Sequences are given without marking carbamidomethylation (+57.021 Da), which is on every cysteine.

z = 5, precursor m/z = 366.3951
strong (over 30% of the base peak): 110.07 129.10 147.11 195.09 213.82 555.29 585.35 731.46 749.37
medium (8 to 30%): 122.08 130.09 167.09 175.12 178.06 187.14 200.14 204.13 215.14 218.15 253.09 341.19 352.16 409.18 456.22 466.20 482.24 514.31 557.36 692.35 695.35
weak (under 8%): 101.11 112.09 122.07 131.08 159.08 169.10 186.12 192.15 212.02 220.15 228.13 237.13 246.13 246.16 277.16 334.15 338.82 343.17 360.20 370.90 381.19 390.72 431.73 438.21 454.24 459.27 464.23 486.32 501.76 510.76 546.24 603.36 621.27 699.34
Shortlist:
1. TKDHVNIGTIGHVDHGK, near certain, 99%
PTMs: none
Elemental formula: C78H126N26O25
Monoisotopic mass: 1826.9387 Da
Mass error: +0.2 ppm
Matched intensity: 52%
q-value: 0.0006
Protein: Elongation factor Tu (tuf, P74227)
Position in protein: 9-25
Neutral mass: 1826.939 Da
Order not fixed by the main ion series: T1-H4, V5-N6, G8-T9
Peak assignments:
101.11: immonium K
110.07: immonium H
129.10: y1-H2O
130.09: y1-NH3
147.11: y1
186.12: y2-H2O
204.13: y2
341.19: y3
352.16: int. DHV
381.19: int. KDH
409.18: int. GHVD
431.73: y8^2
438.21: y4-H2O
454.24: a4
456.22: y4
464.23: b4-H2O
466.20: int. DHVN
482.24: b4
501.76: y10-H2O^2
510.76: y10^2
555.29: y5
692.35: y6
695.35: b6
749.37: y7

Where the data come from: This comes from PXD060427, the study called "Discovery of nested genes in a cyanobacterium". The specimen is from Synechocystis sp. PCC 6803. Sample conditions: strain: PCC 6803; material: cells; genotype: wild type with plasmid pVZ322S expressing Slr1079-3xFLAG; treatment: bait: Slr1079-3xFLAG; time: 24 h after rhamnose induction; medium: CD medium (high-density cultivation); extract: anti-FLAG co-immunoprecipitation eluate. The digesting enzyme was trypsin. Recorded on Q Exactive HF. The peak lists were processed by MaxQuant, which moves fragments of known charge to their 1+ m/z.